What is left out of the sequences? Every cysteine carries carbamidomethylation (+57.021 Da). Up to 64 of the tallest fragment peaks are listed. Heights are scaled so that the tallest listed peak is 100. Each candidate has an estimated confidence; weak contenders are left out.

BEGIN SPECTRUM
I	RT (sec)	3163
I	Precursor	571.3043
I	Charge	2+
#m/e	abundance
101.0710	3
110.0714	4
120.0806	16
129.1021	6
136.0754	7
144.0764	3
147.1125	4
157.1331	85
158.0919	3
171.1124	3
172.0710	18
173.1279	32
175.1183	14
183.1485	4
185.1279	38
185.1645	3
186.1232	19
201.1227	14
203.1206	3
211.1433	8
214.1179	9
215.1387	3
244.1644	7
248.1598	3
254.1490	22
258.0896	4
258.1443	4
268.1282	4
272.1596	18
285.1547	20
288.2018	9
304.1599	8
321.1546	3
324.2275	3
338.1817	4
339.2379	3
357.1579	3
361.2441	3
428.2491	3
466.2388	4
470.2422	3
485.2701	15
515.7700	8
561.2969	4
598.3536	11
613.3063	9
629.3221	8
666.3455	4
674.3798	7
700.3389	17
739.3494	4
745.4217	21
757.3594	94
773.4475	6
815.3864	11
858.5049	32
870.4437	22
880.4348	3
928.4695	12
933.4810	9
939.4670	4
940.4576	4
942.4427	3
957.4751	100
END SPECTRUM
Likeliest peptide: AISLGSFQYR
Match confidence: very strong
Cleavages seen: 8 of 9
Protein: Uncharacterized protein LOC116292757 (LOC116292757, A0A6P8HHW8)
Neutral mass: 1140.594 Da
Fragment ions: 175.1183 -> y1 | 338.1817 -> y2 | 466.2388 -> y3 | 613.3063 -> y4 | 700.3389 -> y5 | 757.3594 -> y6 | 870.4437 -> y7 | 957.4751 -> y8 | 185.1279 -> b2 | 272.1596 -> b3 | 158.0919 -> y1-NH3 | 321.1546 -> y2-NH3 | 739.3494 -> y6-H2O | 939.4670 -> y8-H2O | 940.4576 -> y8-NH3 | 254.1490 -> b3-H2O | 157.1331 -> a2 | 244.1644 -> a3 | 171.1124 -> internal LG | 173.1279 -> internal IS-CO | 201.1227 -> internal IS | 258.1443 -> internal SLG | 101.0710 -> imm Q | 120.0806 -> imm F | 136.0754 -> imm Y
Looks chimeric with: NGIIFIGPSPK (2+), giving 147.1125 -> y1 | 172.0710 -> b2 | 285.1547 -> b3 | 428.2491 -> y4 | 485.2701 -> y5 | 598.3536 -> y6 | 745.4217 -> y7 | 858.5049 -> y8

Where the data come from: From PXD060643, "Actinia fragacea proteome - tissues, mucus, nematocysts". The sample is from Actinia fragacea. Cleaved with trypsin. Instrument used: Q Exactive HF.